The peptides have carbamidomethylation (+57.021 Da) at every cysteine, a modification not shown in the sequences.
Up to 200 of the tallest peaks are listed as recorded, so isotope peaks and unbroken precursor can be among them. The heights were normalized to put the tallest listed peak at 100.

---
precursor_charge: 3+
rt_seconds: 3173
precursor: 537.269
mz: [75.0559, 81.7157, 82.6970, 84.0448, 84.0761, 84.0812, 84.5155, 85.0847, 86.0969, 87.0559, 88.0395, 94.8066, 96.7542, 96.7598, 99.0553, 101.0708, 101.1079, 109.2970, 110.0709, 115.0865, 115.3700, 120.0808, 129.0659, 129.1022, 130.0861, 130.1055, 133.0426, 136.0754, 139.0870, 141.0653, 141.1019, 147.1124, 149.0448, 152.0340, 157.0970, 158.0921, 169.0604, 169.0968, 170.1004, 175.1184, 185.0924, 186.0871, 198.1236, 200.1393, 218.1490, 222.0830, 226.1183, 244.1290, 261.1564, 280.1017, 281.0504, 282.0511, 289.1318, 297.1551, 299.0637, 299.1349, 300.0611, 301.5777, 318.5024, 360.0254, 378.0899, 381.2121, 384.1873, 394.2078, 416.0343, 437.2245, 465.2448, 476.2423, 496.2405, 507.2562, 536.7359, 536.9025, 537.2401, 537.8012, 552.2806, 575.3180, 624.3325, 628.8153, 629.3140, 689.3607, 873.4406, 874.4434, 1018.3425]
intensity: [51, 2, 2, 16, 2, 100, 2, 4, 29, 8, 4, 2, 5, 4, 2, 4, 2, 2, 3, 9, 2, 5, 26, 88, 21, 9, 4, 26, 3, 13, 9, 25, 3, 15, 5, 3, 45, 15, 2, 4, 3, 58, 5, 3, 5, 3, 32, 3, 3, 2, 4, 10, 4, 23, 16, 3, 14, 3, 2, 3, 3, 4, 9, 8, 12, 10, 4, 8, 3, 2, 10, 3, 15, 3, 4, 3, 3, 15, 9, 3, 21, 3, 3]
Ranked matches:
* GQPAPQASPSNVNTNK (99%)
PTMs: none
Elemental formula: C66H108N22O25
Calculated monoisotopic mass: 1608.7856 Da
Intensity explained: 55%
Bonds covered: 8 of 15
Observed mass: 1608.785 Da
Order not shown by the fragments: G1-Q2, P3-A4, P5-S8, P9-S10, N13-T14
Annotation: 84.0448 immonium Q-NH3; 84.0812 immonium K-NH3; 85.0847 immonium K-NH3 iso1; 87.0559 immonium N; 101.0708 immonium Q; 101.1079 immonium K; 129.1022 y1-H2O; 130.0861 y1-NH3; 130.1055 y1-H2O iso1; 147.1124 y1; 158.0921 a2; 169.0604 b2-NH3; 186.0871 b2; 244.1290 y2-NH3; 261.1564 y2; 297.1551 QPA internal; 299.1349 PSN internal; 384.1873 PQAS internal; 394.2078 QPAP internal; 437.2245 y8++; 465.2448 PAPQA internal; 476.2423 y4; 507.2562 y10-H2O++; 552.2806 PAPQAS internal; 575.3180 y5; 628.8153 y12++; 629.3140 y12++ iso1; 689.3607 y6; 873.4406 y8; 874.4434 y8 iso1

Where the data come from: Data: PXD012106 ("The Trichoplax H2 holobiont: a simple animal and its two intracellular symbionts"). The biological material was derived from Trichoplax sp. H2. Experimental condition: material: whole animals. The proteins had been digested by trypsin. Precursors were fragmented using HCD; instrument: Q Exactive.